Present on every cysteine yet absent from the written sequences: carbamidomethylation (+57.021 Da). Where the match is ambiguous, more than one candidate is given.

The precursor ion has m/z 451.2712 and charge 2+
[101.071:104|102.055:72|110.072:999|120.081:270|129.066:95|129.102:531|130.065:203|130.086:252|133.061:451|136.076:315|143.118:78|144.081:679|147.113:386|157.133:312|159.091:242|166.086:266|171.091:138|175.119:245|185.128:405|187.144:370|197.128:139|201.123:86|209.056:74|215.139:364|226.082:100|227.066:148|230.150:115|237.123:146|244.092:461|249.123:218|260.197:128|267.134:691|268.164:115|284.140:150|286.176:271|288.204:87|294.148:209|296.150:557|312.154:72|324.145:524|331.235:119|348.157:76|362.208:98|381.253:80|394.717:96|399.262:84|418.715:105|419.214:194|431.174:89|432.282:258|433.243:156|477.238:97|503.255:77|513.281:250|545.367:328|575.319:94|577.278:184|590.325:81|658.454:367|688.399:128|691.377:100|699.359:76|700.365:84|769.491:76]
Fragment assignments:
101.07  immonium Q
129.10  y1-H2O
130.09  y1-NH3
147.11  y1
226.08  b2-H2O
227.07  b2-NH3
244.09  b2
260.20  y2
331.24  y3
432.28  y4
545.37  y5
658.45  y6
769.49  y7-NH3
Hits:
1. DQLLTAIK: 99%
Chemical formula: C40H72N10O13
Mass error: -0.2 ppm
Matched intensity: 23%
Bond coverage: 6 of 7
From protein: Collagen alpha-6(VI) chain (Col6a6, Q8C6K9)
Position in protein: 1821-1828
Order taken from the database: D1-Q2

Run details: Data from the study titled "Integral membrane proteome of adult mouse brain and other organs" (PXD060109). The sample was sourced from Mus musculus. Recorded for this sample: genotype: wild type; material: skeletal muscle; extract: integral membrane fraction (carbonate-extracted); time: adult. The proteins were cleaved with trypsin.